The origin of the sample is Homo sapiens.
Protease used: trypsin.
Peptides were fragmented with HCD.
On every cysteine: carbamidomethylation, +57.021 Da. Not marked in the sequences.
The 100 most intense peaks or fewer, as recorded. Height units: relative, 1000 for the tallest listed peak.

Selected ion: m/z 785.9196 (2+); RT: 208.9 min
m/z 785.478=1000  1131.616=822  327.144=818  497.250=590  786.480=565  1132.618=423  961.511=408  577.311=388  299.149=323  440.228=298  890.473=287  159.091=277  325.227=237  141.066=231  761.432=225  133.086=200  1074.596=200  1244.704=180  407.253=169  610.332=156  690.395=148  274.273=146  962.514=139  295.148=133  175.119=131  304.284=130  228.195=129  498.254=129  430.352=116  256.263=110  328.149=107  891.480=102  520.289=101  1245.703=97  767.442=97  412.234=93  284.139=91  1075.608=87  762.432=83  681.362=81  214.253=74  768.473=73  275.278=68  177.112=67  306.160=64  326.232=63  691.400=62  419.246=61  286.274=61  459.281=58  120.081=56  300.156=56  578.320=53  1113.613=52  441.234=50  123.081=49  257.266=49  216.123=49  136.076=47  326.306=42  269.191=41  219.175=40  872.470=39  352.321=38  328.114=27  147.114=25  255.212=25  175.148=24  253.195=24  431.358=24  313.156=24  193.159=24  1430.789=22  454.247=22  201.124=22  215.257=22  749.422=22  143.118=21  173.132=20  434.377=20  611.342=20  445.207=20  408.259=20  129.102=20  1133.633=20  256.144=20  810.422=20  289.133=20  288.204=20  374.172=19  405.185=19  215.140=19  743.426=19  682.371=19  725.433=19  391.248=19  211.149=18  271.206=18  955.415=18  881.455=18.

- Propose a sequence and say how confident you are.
    (+43.01)-PWIGLAEALGTLMR (confidence 0.99)

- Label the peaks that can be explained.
  175.119 (y1 +R), 306.160 (y2 +M), 419.246 (y3 +L), 520.289 (y4 +T), 577.311 (y5 +G), 690.395 (y6 +L), 761.432 (y7 +A), 890.473 (y8 +E), 961.511 (y9 +A), 1074.596 (y10 +L), 1131.616 (y11 +G), 1244.704 (y12 +I), 1430.789 (y13 +W), 141.066 (b1 +(+43.01)-P), 327.144 (b2 +W), 440.228 (b3 +I), 497.250 (b4 +G), 610.332 (b5 +L), 881.455 (b8 +AEA), 289.133 (y2-NH3), 743.426 (y7-H2O), 872.470 (y8-H2O), 1113.613 (y11-H2O), 299.149 (a2), 412.234 (a3), 215.140 (TL internal), 159.091 (Imm-W), 300.156 (a2 iso1), 328.149 (b2 iso1), 441.234 (b3 iso1), 498.254 (b4 iso1), 578.320 (y5 iso1), 691.400 (y6 iso1), 762.432 (y7 iso1), 891.480 (y8 iso1), 962.514 (y9 iso1), 1075.608 (y10 iso1), 1132.618 (y11 iso1), 1245.703 (y12 iso1)